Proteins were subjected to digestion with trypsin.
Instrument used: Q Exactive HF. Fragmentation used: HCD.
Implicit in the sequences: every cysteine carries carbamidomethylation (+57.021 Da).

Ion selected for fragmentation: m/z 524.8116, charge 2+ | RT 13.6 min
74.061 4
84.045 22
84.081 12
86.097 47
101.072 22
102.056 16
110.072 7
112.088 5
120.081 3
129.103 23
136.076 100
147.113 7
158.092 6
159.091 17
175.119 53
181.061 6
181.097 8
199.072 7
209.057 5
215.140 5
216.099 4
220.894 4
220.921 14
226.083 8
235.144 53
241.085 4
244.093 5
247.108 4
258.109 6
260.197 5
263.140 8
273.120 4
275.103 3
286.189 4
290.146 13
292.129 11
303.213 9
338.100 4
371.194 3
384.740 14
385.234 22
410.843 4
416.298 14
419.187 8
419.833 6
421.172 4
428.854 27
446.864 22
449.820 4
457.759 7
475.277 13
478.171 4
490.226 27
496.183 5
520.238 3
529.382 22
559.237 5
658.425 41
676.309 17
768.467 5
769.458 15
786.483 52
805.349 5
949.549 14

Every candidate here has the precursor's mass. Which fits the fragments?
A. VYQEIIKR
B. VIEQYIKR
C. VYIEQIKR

VYQEIIKR, choice A. Looking at matched b and y ions, we get 10 for A, 5 for B and 7 for C.

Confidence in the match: 0.99
Matched peaks: {"immonium Y": 136.076, "y1": 175.119, "a2": 235.144, "y6": 786.483, "immonium L/I": 86.097, "y5": 658.425, "immonium Q": 101.072, "y6-NH3++": 385.234, "immonium E-H2O": 84.045, "y4": 529.382, "immonium E": 102.056, "y6-NH3": 769.458, "y7": 949.549, "y3": 416.298, "y6-H2O++": 384.740, "y7++": 475.277, "immonium K-NH3": 84.081, "internal YQ": 292.129, "y2": 303.213, "b2": 263.140, "internal QE": 258.109, "y1-NH3": 158.092, "immonium R-NH3": 112.088, "y6-H2O": 768.467, "internal YQE": 421.172, "y2-NH3": 286.189, "b4": 520.238, "internal QEI": 371.194}